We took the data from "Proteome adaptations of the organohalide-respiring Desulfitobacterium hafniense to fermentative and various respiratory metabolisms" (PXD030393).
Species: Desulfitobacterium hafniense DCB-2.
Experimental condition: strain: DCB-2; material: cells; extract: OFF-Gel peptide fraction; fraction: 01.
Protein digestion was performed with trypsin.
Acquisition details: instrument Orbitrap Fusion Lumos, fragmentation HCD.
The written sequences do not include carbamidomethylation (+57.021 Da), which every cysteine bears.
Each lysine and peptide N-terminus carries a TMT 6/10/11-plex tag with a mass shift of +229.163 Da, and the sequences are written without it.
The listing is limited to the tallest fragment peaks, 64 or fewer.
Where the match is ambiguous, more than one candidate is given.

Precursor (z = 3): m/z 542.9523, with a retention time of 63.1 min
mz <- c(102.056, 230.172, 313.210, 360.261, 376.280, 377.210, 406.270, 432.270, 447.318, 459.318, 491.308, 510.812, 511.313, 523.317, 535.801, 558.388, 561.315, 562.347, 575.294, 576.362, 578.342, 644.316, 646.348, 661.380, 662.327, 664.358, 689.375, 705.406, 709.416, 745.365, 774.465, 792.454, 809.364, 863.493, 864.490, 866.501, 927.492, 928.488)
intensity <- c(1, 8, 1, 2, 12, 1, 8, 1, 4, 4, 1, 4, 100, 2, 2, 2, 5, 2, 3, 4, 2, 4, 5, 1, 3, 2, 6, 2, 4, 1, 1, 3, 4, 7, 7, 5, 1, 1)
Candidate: ESESM[Oxidation]LEEAK, probability 99%
Mods: oxidation on M5 | Intensity explained: 20% | Protein: Ribonuclease J (rnj, B8FQY7) | Position in protein: 494-503 | Protein's organism: Desulfitobacterium hafniense | Measured neutral mass: 1625.835 Da | Stretches of unproven order: E1-E3
Interpreted peaks: y1 (376.280), y2 (447.318), y3 (576.362), y4 (705.406), b3 (575.294), b4 (662.327), b5 (809.364), b4-18 (644.316), b5-64 (745.365), immonium E (102.056), cleaved tag (230.172)